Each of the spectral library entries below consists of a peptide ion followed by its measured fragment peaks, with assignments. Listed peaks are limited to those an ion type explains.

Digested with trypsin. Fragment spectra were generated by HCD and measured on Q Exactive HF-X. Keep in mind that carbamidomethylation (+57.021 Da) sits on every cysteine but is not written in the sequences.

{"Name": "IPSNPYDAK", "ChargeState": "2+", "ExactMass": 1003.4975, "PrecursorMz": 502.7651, "moz": [129.1041, 130.0883, 147.1148, 183.1517, 200.1420, 211.1470, 218.1529, 281.1283, 299.1390, 333.1804, 376.1550, 446.2199, 593.3014, 674.2842, 707.3446, 787.3691, 794.3780, 891.4318], "intensity": [330, 149, 372, 147, 73, 126, 617, 137, 166, 79, 171, 1000, 471, 239, 220, 77, 570, 434], "ann": ["y1-H2O", "y1-NH3", "y1", "a2", "y2-H2O", "b2", "y2", "int(PSN-H2O)", "int(PSN)", "y3", "int(PYD)", "y8^2+", "y5", "int(PSNPYD)", "y6", "b7", "y7", "y8"]}
Estimated confidence: very high

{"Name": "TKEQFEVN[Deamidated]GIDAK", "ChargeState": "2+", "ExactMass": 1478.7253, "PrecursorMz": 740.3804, "moz": [129.1041, 130.0881, 147.1146, 212.1423, 218.1529, 230.1531, 258.1126, 286.1451, 333.1812, 341.1860, 359.1971, 487.2560, 503.2889, 618.3177, 634.3306, 689.8585, 717.3886, 731.3792, 763.3722, 846.4311, 862.4442, 977.4756, 993.5038, 1103.5538, 1104.5347, 1121.5610, 1250.6091, 1262.6149], "intensity": [1000, 75, 218, 115, 498, 468, 54, 62, 172, 135, 233, 65, 267, 392, 56, 108, 196, 155, 67, 185, 100, 60, 234, 58, 90, 113, 325, 105], "ann": ["y1-H2O", "y1-NH3", "y1", "b2-H2O", "y2", "b2", "int(EQ)", "int(N[Deamidated]GI)", "y3", "b3-H2O", "b3", "b4", "y5", "y6", "b5", "y12^2+", "y7", "parent-H2O^2+", "b6", "y8", "b7", "b8", "y9", "y10-H2O", "y10-NH3", "y10", "y11", "b11"]}
Estimated confidence: very high